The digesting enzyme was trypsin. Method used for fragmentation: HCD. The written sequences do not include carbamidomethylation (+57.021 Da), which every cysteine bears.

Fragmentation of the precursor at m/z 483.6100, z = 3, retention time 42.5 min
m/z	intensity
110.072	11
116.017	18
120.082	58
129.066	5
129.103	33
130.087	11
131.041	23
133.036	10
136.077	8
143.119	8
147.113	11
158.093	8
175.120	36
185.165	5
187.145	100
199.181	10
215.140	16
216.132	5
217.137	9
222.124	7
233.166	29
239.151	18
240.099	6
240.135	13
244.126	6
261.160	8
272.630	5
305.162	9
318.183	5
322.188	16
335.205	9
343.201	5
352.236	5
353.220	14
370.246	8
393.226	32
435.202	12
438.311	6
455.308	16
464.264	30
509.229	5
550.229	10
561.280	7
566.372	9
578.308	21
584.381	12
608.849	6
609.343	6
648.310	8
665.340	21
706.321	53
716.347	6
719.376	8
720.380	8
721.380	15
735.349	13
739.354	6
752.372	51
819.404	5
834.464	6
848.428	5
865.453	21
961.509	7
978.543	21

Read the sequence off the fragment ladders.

Converting the precursor at m/z 483.6100 (3+) to neutral mass gives 1447.808 Da.

y ladder, read from the C-terminal end, beginning with water plus a proton (19.018):
y1 175.120: +156.102 = R
y2 322.188: +147.068 = F
y3 393.226: +71.038 = A
y4 464.264: +71.038 = A
y5 578.308: +114.044 = N
y6 665.340: +87.032 = S
y7 752.372: +87.032 = S
y8 865.453: +113.081 = L/I
y9 978.543: +113.090 = L/I
From the end of the y ladder to the whole peptide (MH+): 470.27 = a gap, left open

The b series is read from the N-terminus and starts from a proton (1.007):
b2 215.140: +214.133 = maybe L/I + T; order not shown
b3 343.201: +128.061 = Q
b5 584.381: +241.180 = maybe K + L/I; order not shown

Given the precursor mass, the b ion at 343.201 and the y ion at 978.543 break bonds that are 128.08 apart: K

Result: [214.133]QKLLSSNAAFR, incomplete where a mass is shown. L stands for leucine or isoleucine, which have the same mass.

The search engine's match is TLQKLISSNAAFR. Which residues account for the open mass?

214.133: TL, 214.132 by calculation
The peptide's calculated mass is 1447.815 Da.

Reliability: 90%
Ion assignments:
a2: 187.145
immonium F: 120.082
y7: 752.372
y1: 175.120
y3: 393.226
y4: 464.264
y8: 865.453
y9: 978.543
y5: 578.308
y6: 665.340
y2: 322.188
b2: 215.140
y7-NH3: 735.349
b5: 584.381
y2-NH3: 305.162
b5-H2O: 566.372
y1-NH3: 158.093
LQK internal: 370.246
y6-NH3: 648.310
y5-NH3: 561.280
y9-NH3: 961.509
y11-H2O 2+: 608.849
y11-NH3 2+: 609.343
y8-NH3: 848.428
b3: 343.201